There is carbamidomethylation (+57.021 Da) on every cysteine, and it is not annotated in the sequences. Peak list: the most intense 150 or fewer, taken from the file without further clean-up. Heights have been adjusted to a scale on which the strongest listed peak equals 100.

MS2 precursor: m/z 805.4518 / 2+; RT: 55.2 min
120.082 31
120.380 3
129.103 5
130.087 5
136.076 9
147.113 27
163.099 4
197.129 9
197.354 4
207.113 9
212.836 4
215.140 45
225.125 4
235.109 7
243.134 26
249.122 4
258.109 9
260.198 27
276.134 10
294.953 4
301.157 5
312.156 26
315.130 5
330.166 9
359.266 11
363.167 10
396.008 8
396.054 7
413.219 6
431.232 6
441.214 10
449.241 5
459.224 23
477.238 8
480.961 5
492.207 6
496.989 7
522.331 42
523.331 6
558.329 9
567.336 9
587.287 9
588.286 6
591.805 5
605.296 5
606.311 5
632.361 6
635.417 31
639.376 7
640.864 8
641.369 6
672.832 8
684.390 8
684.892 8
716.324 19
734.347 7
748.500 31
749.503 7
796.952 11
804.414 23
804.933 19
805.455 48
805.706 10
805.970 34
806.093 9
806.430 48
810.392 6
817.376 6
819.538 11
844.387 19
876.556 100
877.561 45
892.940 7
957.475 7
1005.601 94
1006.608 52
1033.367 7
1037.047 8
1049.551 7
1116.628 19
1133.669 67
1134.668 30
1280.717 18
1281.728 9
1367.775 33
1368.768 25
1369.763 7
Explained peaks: immonium F at 120.082; y1-H2O at 129.103; y1-NH3 at 130.087; immonium Y at 136.076; y1 at 147.113; int SF-CO at 207.113; a2 at 215.140; b2-H2O at 225.125; int SF at 235.109; b2 at 243.134; int QE at 258.109; y2 at 260.198; int FQ at 276.134; b3-H2O at 312.156; int QEG at 315.130; b3 at 330.166; y3 at 359.266; int SFQ at 363.167; a4 at 449.241; b4-H2O at 459.224; b4 at 477.238; y4 at 522.331; y4 iso1 at 523.331; y10-H2O^2+ at 558.329; y10^2+ at 567.336; b5-H2O at 587.287; b5-H2O iso1 at 588.286; b5 at 605.296; y11-NH3^2+ at 632.361; y5 at 635.417; y11^2+ at 640.864; y11^2+ iso1 at 641.369; y12^2+ at 684.390; y12^2+ iso1 at 684.892; b6-H2O at 716.324; b6 at 734.347; y6 at 748.500; y6 iso1 at 749.503; prec-NH3^2+ at 796.952; y7 at 819.538; b8-H2O at 844.387; y8 at 876.556; y8 iso1 at 877.561; b9-H2O at 957.475; y9 at 1005.601; y9 iso1 at 1006.608; y10-NH3 at 1116.628; y10 at 1133.669; y10 iso1 at 1134.668; y11 at 1280.717; y11 iso1 at 1281.728; y12 at 1367.775; y12 iso1 at 1368.768; y12 iso2 at 1369.763
Sequence: ELSFQEGAIIYVIK, 99%
Modified residues: none
Elemental formula: C76H120N16O22
Monoisotopic mass: 1608.8763 Da
Precursor error: +7.9 ppm
Taxon: Homo sapiens
Precursor neutral mass: 1608.889 Da

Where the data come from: Sample organism: Homo sapiens. Method used for fragmentation: HCD.